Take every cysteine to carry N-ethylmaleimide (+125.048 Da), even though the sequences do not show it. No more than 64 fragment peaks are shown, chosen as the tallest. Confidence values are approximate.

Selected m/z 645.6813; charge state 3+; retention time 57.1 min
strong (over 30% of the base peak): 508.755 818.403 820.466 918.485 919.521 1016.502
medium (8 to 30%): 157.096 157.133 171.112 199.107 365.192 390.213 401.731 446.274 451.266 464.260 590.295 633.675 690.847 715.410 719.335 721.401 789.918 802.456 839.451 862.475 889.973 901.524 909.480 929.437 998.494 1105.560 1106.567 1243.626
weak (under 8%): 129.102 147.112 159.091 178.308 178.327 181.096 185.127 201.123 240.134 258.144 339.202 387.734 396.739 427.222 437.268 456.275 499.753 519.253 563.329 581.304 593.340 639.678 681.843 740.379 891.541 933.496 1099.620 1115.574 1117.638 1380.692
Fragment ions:
147.11 y1
390.21 y3
519.25 y4
590.30 y5
719.34 y6
818.40 y7
1016.50 y9
508.76 y9²⁺
1115.57 y10
1243.63 y12
1380.69 y13
690.85 y13²⁺
740.38 y14²⁺
789.92 y15²⁺
839.45 y16²⁺
889.97 y17²⁺
918.49 y18²⁺
157.10 b2
258.14 b3
456.28 b5
820.47 b9
919.52 b10
1117.64 b12
998.49 y9-H2O
499.75 y9-H2O²⁺
681.84 y13-H2O²⁺
909.48 y18-H2O²⁺
240.13 b3-H2O
339.20 b4-H2O
802.46 b9-H2O
401.73 b9-H2O²⁺
901.52 b10-H2O
451.27 b10-H2O²⁺
1099.62 b12-H2O
129.10 a2
891.54 a10
639.68 prec-H2O³⁺
171.11 AV internal
181.10 PT-H2O internal
199.11 PT internal
201.12 TV internal
365.19 VHGA internal
159.09 imm(W)
Call: VGTVVVHGAVPTVEAEGWK [0.99]
Modifications: none
Calculated mass: 1934.0262 Da
Matched intensity: 82%
Cleavages seen: 15 of 18
Observed mass: 1934.022 Da

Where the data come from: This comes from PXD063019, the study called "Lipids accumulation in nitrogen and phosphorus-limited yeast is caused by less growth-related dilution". Organisms in this study: Yarrowia lipolytica and Rhodotorula toruloides. Sample details: strain: IFO0880; material: cells; method: label-free data-dependent acquisition, Orbitrap Fusion Lumos. The digestion used trypsin. Fragmentation | HCD.